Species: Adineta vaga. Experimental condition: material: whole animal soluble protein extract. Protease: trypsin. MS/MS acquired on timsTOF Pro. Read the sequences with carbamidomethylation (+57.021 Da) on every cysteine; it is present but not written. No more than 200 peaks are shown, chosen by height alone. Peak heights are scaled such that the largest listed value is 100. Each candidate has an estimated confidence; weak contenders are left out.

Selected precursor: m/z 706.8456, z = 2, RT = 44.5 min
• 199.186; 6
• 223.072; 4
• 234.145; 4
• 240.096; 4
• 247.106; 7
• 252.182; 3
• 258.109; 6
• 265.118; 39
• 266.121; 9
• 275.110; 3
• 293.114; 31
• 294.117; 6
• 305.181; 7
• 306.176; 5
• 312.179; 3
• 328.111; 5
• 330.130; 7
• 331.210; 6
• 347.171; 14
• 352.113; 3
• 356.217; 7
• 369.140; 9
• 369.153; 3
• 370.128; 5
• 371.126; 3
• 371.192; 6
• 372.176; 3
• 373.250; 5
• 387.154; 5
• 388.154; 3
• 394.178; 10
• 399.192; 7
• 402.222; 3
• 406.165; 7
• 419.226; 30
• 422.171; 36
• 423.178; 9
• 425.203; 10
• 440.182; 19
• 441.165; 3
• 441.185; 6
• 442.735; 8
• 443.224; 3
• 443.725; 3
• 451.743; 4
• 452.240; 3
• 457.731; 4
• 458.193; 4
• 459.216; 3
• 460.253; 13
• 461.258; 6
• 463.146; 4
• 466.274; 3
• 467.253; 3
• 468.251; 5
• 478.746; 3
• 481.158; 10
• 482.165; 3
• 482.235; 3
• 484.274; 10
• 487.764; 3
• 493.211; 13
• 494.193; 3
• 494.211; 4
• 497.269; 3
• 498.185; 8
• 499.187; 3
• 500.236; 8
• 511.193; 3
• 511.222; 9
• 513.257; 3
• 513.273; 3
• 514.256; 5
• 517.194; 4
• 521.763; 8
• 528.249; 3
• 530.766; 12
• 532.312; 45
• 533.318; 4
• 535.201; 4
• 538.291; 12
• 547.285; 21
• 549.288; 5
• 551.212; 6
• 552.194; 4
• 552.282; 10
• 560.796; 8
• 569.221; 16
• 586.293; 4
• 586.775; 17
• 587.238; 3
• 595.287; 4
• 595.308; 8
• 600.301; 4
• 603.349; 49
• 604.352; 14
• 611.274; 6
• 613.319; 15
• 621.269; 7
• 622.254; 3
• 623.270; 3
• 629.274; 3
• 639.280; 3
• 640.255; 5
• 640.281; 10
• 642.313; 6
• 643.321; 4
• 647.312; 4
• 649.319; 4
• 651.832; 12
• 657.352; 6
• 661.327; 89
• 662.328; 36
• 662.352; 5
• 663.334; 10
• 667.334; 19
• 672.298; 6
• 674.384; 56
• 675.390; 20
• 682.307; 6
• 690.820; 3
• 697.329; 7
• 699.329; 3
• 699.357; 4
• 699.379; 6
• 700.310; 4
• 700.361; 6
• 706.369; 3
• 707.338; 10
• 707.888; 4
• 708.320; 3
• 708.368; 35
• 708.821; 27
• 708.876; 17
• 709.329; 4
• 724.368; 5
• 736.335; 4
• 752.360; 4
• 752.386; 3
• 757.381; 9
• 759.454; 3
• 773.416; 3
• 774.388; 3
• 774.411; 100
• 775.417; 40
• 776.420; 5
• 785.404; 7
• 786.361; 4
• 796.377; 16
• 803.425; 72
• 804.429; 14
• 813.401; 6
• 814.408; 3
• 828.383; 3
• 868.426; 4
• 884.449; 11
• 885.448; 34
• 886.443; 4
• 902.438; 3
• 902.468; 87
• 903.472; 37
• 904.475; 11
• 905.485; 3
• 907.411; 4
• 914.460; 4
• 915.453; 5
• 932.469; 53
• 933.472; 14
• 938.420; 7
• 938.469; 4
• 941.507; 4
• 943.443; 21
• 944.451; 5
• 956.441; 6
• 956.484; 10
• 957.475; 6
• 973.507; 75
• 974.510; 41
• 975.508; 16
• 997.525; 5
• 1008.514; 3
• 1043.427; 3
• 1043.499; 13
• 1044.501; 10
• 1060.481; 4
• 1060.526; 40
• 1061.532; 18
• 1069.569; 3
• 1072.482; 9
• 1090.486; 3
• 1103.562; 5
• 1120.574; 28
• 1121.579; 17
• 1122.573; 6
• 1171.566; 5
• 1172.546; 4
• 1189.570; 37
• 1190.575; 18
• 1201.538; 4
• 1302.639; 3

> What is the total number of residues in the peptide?
Its length is 12 residues.

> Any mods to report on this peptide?
None to report.

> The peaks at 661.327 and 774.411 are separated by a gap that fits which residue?
Here the gap is 113.084, a match for leucine or isoleucine (L/I) with its residue mass of 113.084.

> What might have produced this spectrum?
EYFAQLNSEGVR
Certainty: confident, 99%
Lower-ranked matches: none

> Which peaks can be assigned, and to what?
265.118 (a2), 266.121 (a2 isotope), 293.114 (b2), 294.117 (b2 isotope), 331.210 (y3), 347.171 (int FAQ), 422.171 (b3-H2O), 423.178 (b3-H2O isotope), 440.182 (b3), 441.185 (b3 isotope), 442.735 (y8-H2O++), 443.224 (y4-NH3), 451.743 (y8++), 452.240 (y8++ isotope), 460.253 (y4), 461.258 (y4 isotope), 478.746 (y9-NH3++), 493.211 (b4-H2O), 494.211 (b4-H2O isotope), 511.222 (b4), 547.285 (y5), 552.282 (y10-NH3++), 560.796 (y10++), 621.269 (b5-H2O), 622.254 (b5-NH3), 639.280 (b5), 642.313 (y11++), 661.327 (y6), 662.328 (y6 isotope), 663.334 (y6 2nd isotope), 724.368 (a6), 752.360 (b6), 757.381 (y7-NH3), 774.411 (y7), 775.417 (y7 isotope), 776.420 (y7 2nd isotope), 884.449 (y8-H2O), 885.448 (y8-NH3), 902.468 (y8), 903.472 (y8 isotope), 904.475 (y8 2nd isotope), 905.485 (y8 3rd isotope), 956.484 (y9-NH3), 973.507 (y9), 974.510 (y9 isotope), 975.508 (y9 2nd isotope), 1103.562 (y10-NH3), 1120.574 (y10), 1121.579 (y10 isotope), 1122.573 (y10 2nd isotope)

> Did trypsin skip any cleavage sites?
No, none.